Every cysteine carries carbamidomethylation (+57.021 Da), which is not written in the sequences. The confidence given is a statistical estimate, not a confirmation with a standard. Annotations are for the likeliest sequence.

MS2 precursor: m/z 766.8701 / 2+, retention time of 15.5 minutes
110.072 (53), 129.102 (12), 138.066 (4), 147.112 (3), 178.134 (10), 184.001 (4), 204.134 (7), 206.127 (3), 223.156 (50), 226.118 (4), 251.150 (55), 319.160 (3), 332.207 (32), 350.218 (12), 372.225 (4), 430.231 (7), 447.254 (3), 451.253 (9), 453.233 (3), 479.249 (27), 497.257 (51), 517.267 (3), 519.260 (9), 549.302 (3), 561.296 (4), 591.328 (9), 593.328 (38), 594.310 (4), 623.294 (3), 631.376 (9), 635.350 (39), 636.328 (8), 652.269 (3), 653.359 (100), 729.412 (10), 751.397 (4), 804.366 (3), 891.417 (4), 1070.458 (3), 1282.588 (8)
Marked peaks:
* 147.11 = y1 +K
* 204.13 = y2 +G
* 319.16 = y3 +D
* 447.25 = y4 +K
* 561.30 = y5 +N
* 891.42 = y8 +SDQ
* 1282.59 = y11 +VYE
* 251.15 = b2 +HL
* 350.22 = b3 +V
* 129.10 = y1-H2O
* 430.23 = y4-NH3
* 332.21 = b3-H2O
* 223.16 = a2
* 110.07 = H immonium
Candidates:
1) HLVYESDQNKDGK (very strong, 99%)
Modifications: none
Formula: C65H101N19O24
Calculated mass: 1531.7267 Da
Precursor mass error: -0.7 ppm
Intensity explained: 41%
Bond coverage: 8 of 12
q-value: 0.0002
Taxon: Homo sapiens
Precursor neutral mass: 1531.726 Da

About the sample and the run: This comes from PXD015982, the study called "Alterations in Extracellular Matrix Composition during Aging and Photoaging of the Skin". Source organism: Homo sapiens. Sample conditions: material: skin, forearm (sun-exposed); extract: cellular fraction (NaCl/CHAPS). The protein sample was treated with trypsin for digestion. Analysis was carried out on LTQ Orbitrap Velos.